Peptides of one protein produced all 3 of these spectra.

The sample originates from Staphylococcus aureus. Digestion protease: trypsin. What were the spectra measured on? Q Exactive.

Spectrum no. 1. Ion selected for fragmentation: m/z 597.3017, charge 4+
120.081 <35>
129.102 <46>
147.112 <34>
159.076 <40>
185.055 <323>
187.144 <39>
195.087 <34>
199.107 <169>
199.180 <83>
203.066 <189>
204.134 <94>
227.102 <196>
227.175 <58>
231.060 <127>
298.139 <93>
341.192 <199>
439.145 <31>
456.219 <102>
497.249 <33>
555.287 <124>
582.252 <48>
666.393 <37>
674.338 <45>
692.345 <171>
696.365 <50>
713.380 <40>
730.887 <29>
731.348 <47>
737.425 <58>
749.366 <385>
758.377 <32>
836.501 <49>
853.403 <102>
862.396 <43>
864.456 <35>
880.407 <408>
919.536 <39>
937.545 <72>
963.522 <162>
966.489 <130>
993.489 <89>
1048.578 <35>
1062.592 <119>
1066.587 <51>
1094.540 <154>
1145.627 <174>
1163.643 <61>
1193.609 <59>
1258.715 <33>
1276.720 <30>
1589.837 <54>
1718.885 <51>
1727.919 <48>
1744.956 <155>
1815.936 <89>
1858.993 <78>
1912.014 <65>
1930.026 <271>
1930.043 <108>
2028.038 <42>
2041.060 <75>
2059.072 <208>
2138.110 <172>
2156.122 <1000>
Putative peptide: DDPEAIERPAVVTIMGHVDHGK
Confidence in the match: near certain
Fragment annotation: y1-H2O 129.102 | y1 147.112 | internal GH 195.087 | internal PE-CO 199.107 | a2 203.066 | y2 204.134 | internal PE 227.102 | b2 231.060 | internal PEA 298.139 | y3 341.192 | b4-H2O 439.145 | y4 456.219 | y9²⁺ 497.249 | y5 555.287 | y6-H2O 674.338 | y6 692.345 | internal PEAIER 696.365 | y14²⁺ 730.887 | y7 749.366 | y8-H2O 862.396 | y16-H2O²⁺ 864.456 | y8 880.407 | y9 993.489 | y10 1094.540 | y11 1193.609 | y17 1858.993 | y18-H2O 1912.014 | y18 1930.026 | y19-H2O 2041.060 | y19 2059.072 | y20-H2O 2138.110 | y20 2156.122

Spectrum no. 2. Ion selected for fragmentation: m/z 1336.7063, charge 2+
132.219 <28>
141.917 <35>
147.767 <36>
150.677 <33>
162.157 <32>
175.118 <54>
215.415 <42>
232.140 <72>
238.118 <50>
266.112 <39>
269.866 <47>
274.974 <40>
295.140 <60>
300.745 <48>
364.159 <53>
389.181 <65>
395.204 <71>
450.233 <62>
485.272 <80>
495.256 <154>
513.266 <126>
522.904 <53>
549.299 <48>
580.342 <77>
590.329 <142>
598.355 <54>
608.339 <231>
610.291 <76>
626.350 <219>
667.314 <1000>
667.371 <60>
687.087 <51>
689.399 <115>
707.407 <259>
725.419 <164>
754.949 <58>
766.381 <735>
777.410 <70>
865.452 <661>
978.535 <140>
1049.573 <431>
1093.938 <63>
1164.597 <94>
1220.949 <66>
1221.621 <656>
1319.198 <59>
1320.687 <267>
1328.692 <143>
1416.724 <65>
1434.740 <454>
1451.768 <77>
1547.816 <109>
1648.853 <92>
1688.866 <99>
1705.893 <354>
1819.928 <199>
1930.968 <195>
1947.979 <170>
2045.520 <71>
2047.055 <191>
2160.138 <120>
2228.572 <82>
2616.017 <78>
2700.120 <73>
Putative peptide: GPSASLLVQNGTLNVGDAIVVGNTYGR
Confidence in the match: near certain
Fragment annotation: y1 175.118 | y2 232.140 | b4-H2O 295.140 | y3 395.204 | a6 485.272 | b6-H2O 495.256 | b6 513.266 | a7 598.355 | b7-H2O 608.339 | y5 610.291 | b7 626.350 | y6 667.314 | b8-H2O 707.407 | b8 725.419 | y7 766.381 | y8 865.452 | y9 978.535 | y10 1049.573 | y11 1164.597 | y12 1221.621 | y13 1320.687 | y14-H2O 1416.724 | y14 1434.740 | y15 1547.816 | y16 1648.853 | y17-NH3 1688.866 | y17 1705.893 | y18 1819.928 | y19-NH3 1930.968 | y19 1947.979 | y20 2047.055 | y21 2160.138

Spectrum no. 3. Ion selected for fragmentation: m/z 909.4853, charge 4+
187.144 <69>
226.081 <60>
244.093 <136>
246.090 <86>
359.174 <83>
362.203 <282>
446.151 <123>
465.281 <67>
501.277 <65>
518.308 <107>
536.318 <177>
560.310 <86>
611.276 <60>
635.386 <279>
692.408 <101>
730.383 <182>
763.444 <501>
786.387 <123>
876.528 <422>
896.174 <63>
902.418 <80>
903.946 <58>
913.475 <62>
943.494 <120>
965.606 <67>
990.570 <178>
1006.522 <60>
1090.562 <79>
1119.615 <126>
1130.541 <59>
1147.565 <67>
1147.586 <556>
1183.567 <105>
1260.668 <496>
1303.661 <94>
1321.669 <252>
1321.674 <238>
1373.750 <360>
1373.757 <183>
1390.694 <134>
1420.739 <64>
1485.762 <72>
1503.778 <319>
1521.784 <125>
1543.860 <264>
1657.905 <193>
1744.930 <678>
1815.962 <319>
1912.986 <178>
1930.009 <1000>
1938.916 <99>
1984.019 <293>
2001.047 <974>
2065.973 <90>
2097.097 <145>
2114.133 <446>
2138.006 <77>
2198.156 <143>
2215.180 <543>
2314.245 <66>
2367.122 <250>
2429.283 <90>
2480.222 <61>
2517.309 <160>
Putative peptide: IIHTAVGAINESDVTLANASNGIIIGFNVRPDSGAK
Confidence in the match: near certain
Fragment annotation: internal NE-H2O 226.081 | internal NE 244.093 | y4 362.203 | internal NESD 446.151 | b4 465.281 | b5-H2O 518.308 | b5 536.318 | b11²⁺ 560.310 | b6 635.386 | b7 692.408 | y7 730.383 | b8 763.444 | b9 876.528 | y9 943.494 | b10 990.570 | y10 1090.562 | b11 1119.615 | y11 1147.586 | y12 1260.668 | b13-H2O 1303.661 | b13 1321.674 | y13 1373.750 | b14 1420.739 | b15-H2O 1503.778 | b15 1521.784 | y15 1543.860 | y16 1657.905 | y17 1744.930 | y18 1815.962 | y19-NH3 1912.986 | y19 1930.009 | y20-NH3 1984.019 | y20 2001.047 | y21-NH3 2097.097 | y21 2114.133 | y22-NH3 2198.156 | y22 2215.180 | y23 2314.245 | y24 2429.283

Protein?
Translation initiation factor IF-2 (infB, P65133).

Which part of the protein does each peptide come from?
DDPEAIERPAVVTIMGHVDHGK (201-222), GPSASLLVQNGTLNVGDAIVVGNTYGR (397-423), IIHTAVGAINESDVTLANASNGIIIGFNVRPDSGAK (538-573).

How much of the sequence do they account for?
covered=85; length=705 residues; coverage=12%